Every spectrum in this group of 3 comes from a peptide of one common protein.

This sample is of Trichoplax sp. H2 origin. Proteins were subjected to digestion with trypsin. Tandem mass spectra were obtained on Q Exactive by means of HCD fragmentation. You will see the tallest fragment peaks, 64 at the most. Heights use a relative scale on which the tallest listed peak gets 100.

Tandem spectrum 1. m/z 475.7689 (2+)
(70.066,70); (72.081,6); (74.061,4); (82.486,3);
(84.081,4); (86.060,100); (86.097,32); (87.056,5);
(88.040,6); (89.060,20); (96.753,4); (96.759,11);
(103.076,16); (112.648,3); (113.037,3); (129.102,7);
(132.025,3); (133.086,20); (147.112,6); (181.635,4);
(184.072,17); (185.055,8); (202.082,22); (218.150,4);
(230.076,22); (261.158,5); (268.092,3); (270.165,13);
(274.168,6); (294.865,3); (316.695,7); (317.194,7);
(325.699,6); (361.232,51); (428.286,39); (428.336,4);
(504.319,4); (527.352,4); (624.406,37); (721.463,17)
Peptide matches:
  NDPPVPLAK - secure, 99%
Explained peaks: 147.112 is y1, 218.150 is y2, 428.286 is y4, 527.352 is y5, 624.406 is y6, 721.463 is y7, 361.232 is y7(2+), 230.076 is b2, 129.102 is y1-18, 87.056 is a1, 202.082 is a2, 504.319 is PPVPL internal, 70.066 is immonium P, 72.081 is immonium V, 84.081 is immonium K-17, 86.097 is immonium L/I, 88.040 is immonium D

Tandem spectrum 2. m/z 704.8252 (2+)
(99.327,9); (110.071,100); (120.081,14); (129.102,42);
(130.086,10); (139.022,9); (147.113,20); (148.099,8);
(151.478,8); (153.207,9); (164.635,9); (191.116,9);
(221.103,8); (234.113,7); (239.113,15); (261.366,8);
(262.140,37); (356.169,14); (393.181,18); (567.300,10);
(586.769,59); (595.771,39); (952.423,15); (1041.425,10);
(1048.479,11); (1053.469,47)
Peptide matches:
  FAHTSETELMDK - secure, 99%
Explained peaks: 147.113 is y1, 262.140 is y2, 393.181 is y3, 952.423 is y8, 1053.469 is y9, 595.771 is y10(2+), 356.169 is b3, 129.102 is y1-18, 130.086 is y1-17, 586.769 is y10-18(2+), 191.116 is a2, 221.103 is HT-18 internal, 239.113 is HT internal, 110.071 is immonium H, 120.081 is immonium F

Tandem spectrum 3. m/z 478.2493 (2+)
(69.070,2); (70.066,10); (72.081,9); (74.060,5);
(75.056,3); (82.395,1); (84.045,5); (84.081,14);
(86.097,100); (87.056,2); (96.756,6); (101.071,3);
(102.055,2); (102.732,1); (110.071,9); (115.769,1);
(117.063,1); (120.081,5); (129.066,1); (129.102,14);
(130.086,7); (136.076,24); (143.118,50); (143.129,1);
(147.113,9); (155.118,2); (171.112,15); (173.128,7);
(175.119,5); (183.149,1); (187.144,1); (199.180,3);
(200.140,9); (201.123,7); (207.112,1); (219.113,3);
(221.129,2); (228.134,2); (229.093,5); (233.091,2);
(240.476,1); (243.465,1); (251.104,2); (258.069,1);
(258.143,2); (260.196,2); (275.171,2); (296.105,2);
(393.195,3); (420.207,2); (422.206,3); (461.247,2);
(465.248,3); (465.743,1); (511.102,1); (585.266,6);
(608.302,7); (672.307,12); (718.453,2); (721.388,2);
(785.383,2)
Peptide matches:
  GIISYM(+15.99)QK - secure, 99%
Explained peaks: 147.113 is y1, 275.171 is y2, 422.206 is y3, 585.266 is y4, 672.307 is y5, 785.383 is y6, 393.195 is y6(2+), 171.112 is b2, 129.102 is y1-18, 130.086 is y1-17, 258.143 is y2-17, 608.302 is y5-64, 721.388 is y6-64, 143.118 is a2, 173.128 is IS-28 internal, 201.123 is IS internal, 233.091 is SY-18 internal, 251.104 is SY internal, 84.045 is immonium Q-17, 84.081 is immonium K-17, 86.097 is immonium L/I, 101.071 is immonium Q, 136.076 is immonium Y

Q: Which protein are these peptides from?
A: Protein disulfide-isomerase (TRIADDRAFT_63251, B3RSE4, Trichoplax adhaerens).

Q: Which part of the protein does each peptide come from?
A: NDPPVPLAK (68-76), GIISYMQK (117-124), FAHTSETELMDK (157-168).

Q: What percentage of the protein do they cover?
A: Of the 465 residues in the protein, the peptides cover 29, or 6%.